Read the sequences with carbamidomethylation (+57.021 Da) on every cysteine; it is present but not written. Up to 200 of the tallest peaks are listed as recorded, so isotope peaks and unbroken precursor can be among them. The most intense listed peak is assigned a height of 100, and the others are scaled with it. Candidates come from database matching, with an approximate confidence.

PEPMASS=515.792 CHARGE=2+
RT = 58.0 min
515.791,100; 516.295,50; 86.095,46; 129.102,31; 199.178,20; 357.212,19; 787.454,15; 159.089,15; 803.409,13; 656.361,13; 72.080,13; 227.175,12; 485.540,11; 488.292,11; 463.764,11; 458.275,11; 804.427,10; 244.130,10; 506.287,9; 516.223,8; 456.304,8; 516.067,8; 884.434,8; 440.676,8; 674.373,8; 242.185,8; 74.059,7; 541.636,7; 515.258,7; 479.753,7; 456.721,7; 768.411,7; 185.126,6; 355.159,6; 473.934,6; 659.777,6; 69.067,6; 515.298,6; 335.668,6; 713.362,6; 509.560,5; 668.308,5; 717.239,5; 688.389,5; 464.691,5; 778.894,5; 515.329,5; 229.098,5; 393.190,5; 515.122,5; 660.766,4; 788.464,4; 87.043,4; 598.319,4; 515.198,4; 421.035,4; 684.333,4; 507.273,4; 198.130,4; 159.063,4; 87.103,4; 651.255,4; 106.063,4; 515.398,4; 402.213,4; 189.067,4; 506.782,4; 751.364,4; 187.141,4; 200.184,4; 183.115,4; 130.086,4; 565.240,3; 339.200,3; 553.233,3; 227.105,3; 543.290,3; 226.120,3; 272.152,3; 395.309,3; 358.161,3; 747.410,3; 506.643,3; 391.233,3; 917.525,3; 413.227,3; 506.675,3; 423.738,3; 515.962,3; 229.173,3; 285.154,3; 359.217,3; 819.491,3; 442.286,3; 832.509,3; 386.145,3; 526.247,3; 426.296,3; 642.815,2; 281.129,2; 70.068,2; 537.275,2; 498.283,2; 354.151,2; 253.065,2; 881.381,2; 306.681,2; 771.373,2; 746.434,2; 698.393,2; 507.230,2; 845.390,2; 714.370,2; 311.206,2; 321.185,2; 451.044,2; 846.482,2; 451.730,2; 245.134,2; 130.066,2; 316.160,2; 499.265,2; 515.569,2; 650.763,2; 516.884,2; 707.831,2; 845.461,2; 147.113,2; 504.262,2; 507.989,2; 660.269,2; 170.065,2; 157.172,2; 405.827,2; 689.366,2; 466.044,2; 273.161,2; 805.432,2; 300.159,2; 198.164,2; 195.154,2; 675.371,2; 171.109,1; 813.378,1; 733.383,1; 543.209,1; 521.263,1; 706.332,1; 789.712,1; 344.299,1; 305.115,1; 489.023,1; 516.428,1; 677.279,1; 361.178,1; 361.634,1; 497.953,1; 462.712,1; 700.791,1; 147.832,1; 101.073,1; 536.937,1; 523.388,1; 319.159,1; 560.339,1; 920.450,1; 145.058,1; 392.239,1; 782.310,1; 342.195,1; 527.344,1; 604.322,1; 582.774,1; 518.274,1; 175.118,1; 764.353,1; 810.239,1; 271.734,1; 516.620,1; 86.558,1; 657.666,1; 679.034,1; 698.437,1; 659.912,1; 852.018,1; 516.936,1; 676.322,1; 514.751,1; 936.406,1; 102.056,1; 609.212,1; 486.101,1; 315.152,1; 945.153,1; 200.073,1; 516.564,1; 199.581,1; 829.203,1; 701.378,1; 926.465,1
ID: DKLWPMLK (confident)
Matched intensity: 33%
Order not fixed by the main ion series: none
Peak identities: {"515.79": "parent^2", "86.10": "immonium L/I", "129.10": "y1-H2O", "357.21": "b3", "787.45": "y6", "488.29": "y4", "458.28": "y7^2", "244.13": "b2", "674.37": "y5", "242.19": "y2-H2O", "515.30": "a4", "788.46": "y6 M+1", "507.27": "parent-NH3^2", "506.78": "parent-H2O^2", "130.09": "y1-NH3", "339.20": "b3-H2O", "227.11": "b2-NH3", "543.29": "b4", "226.12": "b2-H2O", "272.15": "b4^2", "391.23": "y3", "70.07": "immonium P", "771.37": "b6", "245.13": "b2 M+1", "147.11": "y1", "675.37": "y5 M+1", "392.24": "y3 M+1"}

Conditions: The specimen is from Morus alba. The sample: material: suspension culture cells; extract: total protein, phenol extraction, tryptic digest; treatment: control (unelicited); time: 72 h. The peptides result from digestion with trypsin. Measured on 6550 iFunnel Q-TOF LC/MS (CID).